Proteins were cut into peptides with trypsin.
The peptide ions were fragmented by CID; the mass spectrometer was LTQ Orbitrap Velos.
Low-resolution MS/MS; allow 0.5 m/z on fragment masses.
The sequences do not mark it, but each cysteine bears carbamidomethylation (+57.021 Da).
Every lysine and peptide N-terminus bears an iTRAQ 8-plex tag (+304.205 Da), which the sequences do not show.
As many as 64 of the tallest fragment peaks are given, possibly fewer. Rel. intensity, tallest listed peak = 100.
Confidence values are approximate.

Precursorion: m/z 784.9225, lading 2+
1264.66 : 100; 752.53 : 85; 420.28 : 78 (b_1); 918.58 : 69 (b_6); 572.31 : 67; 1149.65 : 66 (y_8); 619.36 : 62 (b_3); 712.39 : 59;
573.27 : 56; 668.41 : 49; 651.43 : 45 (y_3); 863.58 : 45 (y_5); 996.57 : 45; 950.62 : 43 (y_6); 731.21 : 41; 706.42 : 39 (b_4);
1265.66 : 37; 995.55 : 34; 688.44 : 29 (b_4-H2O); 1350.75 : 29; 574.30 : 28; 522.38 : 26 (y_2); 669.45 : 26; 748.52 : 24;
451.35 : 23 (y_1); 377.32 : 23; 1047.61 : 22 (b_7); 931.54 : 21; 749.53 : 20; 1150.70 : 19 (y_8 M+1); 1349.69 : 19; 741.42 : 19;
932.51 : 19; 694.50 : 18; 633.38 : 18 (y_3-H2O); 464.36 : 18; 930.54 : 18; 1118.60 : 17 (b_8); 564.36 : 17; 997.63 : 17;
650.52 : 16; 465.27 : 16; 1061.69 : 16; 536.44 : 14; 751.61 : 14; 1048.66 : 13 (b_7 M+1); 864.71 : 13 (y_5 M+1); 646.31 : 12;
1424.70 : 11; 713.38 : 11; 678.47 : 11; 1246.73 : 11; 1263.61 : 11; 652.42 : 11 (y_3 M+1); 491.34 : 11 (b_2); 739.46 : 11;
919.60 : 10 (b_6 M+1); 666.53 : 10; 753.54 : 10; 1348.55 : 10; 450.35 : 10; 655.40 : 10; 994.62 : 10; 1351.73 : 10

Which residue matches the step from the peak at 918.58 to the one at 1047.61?
Gap of 129.03 observed, consistent with residue mass 129.04 for glutamate (E).

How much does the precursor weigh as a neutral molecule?
1567.830 Da, found by subtracting 1.00728 from the m/z and multiplying the difference by 2.

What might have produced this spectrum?
1) DAQSPDEAK [secure, 99%]

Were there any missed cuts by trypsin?
No, none.

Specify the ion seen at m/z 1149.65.
The peak at m/z 1149.65 is assigned to y_8, which represents the last 8 residues (AQSPDEAK), charge 1+.

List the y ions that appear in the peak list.
y1, y2, y3, y5, y6 and y8.